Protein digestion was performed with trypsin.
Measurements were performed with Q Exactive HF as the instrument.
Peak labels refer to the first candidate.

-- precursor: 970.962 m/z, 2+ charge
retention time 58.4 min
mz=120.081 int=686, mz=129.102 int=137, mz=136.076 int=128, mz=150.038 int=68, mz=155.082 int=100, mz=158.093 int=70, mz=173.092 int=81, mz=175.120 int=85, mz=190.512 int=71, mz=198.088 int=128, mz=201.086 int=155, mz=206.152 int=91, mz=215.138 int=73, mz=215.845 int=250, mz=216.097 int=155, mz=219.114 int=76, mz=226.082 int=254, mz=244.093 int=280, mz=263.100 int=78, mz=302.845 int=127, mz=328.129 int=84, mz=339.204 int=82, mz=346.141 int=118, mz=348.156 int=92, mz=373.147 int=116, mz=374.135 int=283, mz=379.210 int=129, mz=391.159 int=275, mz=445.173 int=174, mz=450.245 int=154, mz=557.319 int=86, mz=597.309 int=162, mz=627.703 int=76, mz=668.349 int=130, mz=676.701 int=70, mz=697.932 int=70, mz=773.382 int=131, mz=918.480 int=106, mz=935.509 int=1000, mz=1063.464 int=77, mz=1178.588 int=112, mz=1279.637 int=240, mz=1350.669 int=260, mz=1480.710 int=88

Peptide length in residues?
Length: 18 residues.

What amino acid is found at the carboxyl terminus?
Arginine (R).

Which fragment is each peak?
120.081 = immonium F, 155.082 = PG internal, 158.093 = y1-NH3, 173.092 = AT internal, 175.120 = y1, 201.086 = AE internal, 216.097 = a2, 219.114 = FA internal, 226.082 = b2-H2O, 244.093 = b2, 263.100 = DF internal, 339.204 = PGLA internal, 348.156 = FAE internal, 373.147 = b3-H2O, 374.135 = b3-NH3, 379.210 = y3, 391.159 = b3, 445.173 = b4-NH3, 450.245 = y4, 597.309 = y5, 668.349 = y6, 918.480 = y9-NH3, 935.509 = y9, 1178.588 = y11, 1279.637 = y12, 1350.669 = y13

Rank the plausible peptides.
QDFAEATNEPGLAFAFGR
Confidence: almost certain, 99%